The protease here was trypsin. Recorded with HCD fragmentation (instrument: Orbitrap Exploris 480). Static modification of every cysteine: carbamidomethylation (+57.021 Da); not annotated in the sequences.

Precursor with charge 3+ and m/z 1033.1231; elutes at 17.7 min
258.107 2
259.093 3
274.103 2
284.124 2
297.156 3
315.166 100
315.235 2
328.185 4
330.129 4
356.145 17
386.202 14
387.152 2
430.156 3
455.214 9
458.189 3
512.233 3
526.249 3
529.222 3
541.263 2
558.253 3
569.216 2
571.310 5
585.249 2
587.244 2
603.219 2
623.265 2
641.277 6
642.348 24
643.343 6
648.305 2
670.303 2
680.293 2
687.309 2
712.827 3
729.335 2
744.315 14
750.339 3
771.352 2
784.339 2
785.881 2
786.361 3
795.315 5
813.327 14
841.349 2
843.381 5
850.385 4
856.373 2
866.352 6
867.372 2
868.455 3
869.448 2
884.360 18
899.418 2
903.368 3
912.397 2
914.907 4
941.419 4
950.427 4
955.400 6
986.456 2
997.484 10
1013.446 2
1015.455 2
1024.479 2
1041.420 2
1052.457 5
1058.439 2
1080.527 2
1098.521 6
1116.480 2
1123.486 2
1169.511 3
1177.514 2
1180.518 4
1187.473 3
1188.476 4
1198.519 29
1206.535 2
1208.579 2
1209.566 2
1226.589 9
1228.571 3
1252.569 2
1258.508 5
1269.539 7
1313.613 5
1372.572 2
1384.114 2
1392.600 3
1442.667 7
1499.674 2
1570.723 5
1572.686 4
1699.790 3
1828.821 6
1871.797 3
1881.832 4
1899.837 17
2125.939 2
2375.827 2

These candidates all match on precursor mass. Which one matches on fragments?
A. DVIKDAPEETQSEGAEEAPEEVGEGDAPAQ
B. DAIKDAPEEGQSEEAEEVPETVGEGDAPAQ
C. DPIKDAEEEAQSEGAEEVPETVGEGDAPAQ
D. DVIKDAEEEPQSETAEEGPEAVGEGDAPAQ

A fits best. Matching b and y ions: 29 for A, 9 for B, 10 for C and 10 for D.

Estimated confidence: secure
Matched peaks: y3 315.17, y12 1198.52, b6 642.35, int PEE 356.15, b18 1899.84, y8 744.32, y4 386.20, b9 997.48, b11 1226.59, int PEEV 455.21, b13 1442.67, y13 1269.54, y10-17 955.40, b17 1828.82, int PEEVGE 641.28, b10 1098.52, b15 1570.72, y9 843.38, b5 571.31, b12 1313.61, b18-18 1881.83, y12-18 1180.52, b17(2+) 914.91, b18(2+) 950.43, b16(2+) 850.39, b3 328.19, b18-18(2+) 941.42, int AEE 330.13, y3-18 297.16, int EE 259.09, b14(2+) 750.34, b8 868.46, y6 558.25, b16 1699.79, y19 1871.80, b13-18(2+) 712.83, int PEEVG 512.23, b22(2+) 1177.51, int EGAE 387.15, b20 2125.94, int PEETQ 585.25, b10-17(2+) 541.26, int SEG 274.10, b14 1499.67, b10-18 1080.53, int EGA 258.11, b11-18 1208.58, b11-17 1209.57, b12-18(2+) 648.31, b15(2+) 785.88, int DAP 284.12